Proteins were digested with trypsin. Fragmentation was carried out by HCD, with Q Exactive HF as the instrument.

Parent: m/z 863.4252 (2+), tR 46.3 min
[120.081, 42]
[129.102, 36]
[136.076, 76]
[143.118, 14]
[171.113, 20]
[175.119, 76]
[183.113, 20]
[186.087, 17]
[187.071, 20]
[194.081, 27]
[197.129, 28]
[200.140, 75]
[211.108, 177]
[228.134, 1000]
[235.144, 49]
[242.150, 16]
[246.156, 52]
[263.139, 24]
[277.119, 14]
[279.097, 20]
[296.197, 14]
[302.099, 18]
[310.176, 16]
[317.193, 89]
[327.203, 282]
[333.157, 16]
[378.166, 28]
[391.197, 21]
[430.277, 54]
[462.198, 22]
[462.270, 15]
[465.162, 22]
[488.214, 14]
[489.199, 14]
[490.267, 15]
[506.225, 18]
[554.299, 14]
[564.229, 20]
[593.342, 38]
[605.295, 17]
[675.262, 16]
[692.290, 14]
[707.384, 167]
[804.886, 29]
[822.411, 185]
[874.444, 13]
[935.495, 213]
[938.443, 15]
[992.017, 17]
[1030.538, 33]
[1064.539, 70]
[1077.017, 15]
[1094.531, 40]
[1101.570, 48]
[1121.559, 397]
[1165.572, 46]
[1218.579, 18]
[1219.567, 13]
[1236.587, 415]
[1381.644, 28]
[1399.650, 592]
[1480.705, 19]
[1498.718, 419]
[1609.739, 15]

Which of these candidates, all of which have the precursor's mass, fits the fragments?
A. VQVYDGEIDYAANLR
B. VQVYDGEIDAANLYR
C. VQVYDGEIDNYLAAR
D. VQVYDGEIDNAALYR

C = VQVYDGEIDNYLAAR. Matches (b and y ions) = 13 for A, 13 for B, 18 for C and 14 for D.

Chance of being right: 0.99
Fragment matches:
136.08  Y immonium
175.12  y1
187.07  int(GE)
200.14  a2
211.11  b2-17
228.13  b2
235.14  int(VY-28)
246.16  y2
263.14  int(VY)
279.10  int(YD)
302.10  int(DGE)
310.18  b3-17
317.19  y3
327.20  b3
378.17  int(VYD)
391.20  int(QVY)
430.28  y4
462.27  a4
465.16  int(YDGE)
490.27  b4
506.23  int(QVYD)
593.34  y5
605.30  b5
707.38  y6
804.89  y14-18^2
822.41  y7
935.50  y8
1064.54  y9
1121.56  y10
1218.58  y11-18
1219.57  y11-17
1236.59  y11
1381.64  y12-18
1399.65  y12
1480.71  b13
1498.72  y13
1609.74  y14-17